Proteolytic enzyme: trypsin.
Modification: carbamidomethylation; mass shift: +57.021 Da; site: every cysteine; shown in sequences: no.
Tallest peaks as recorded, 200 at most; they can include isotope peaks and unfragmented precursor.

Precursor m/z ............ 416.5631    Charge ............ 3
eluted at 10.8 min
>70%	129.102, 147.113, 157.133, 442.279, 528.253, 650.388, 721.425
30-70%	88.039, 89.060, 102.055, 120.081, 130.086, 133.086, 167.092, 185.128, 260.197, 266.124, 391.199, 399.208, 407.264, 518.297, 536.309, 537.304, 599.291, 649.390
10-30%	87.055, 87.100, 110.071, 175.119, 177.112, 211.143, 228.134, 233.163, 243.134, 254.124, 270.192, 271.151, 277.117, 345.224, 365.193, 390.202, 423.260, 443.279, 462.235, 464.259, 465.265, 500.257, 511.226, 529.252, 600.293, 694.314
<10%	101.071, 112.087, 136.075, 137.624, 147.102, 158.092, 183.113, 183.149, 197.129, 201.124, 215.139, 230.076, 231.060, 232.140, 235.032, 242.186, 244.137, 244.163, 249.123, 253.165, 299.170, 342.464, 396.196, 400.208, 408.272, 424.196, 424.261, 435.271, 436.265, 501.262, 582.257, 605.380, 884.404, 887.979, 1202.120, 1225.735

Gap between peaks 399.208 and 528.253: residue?
A residue mass of 129.043, that of glutamate (E), matches the observed gap of 129.045.

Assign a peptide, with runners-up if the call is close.
NRQEALEFLK
Assignment confidence: 99%
Not ruled out: none

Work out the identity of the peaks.
147.113: y1, 260.197: y2, 407.264: y3, 536.309: y4, 649.390: y5, 271.151: b2, 399.208: b3, 528.253: b4, 599.291: b5, 129.102: y1-H2O, 130.086: y1-NH3, 242.186: y2-H2O, 518.297: y4-H2O, 254.124: b2-NH3, 511.226: b4-NH3, 582.257: b5-NH3, 87.055: a1, 500.257: a4, 390.202: int LEF, 101.071: immonium Q, 102.055: immonium E, 112.087: immonium R-NH3, 120.081: immonium F, 400.208: b3 iso1, 501.262: a4 iso1, 529.252: b4 iso1, 600.293: b5 iso1